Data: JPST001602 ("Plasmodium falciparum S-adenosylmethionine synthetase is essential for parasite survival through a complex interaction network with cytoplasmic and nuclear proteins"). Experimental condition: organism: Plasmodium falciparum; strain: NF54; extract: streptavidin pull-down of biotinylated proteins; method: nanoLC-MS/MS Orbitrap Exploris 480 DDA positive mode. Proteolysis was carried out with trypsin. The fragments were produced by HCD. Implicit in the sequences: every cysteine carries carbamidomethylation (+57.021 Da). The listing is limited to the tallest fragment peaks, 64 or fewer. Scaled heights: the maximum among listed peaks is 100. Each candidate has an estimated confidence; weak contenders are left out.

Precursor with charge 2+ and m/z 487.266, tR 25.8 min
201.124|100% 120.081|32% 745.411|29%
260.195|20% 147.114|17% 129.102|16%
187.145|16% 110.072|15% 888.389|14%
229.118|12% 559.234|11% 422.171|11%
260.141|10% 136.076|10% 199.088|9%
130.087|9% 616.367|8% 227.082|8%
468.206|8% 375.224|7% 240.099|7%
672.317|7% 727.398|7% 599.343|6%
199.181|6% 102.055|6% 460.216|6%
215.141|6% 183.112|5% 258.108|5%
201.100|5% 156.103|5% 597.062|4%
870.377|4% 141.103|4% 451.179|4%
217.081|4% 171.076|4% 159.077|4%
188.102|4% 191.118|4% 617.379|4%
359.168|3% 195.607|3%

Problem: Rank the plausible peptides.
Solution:
  DIEQLDIK (confidence 98%)

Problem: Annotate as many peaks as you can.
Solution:
201.12  a2
745.41  y6
260.20  y2
147.11  y1
129.10  y1-H2O
229.12  b2
130.09  y1-NH3
616.37  y5
468.21  b4-H2O
375.22  y3
240.10  internal EQ-H2O
727.40  y6-H2O
599.34  y5-NH3
102.06  imm E
258.11  internal EQ

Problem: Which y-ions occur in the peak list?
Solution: y1, y2, y3, y5 and y6.

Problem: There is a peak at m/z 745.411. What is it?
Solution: For m/z 745.411, the assignment is y6: the last 6 residues (EQLDIK), charge 1+.

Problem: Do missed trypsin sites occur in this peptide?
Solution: None.

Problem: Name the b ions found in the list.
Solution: b2.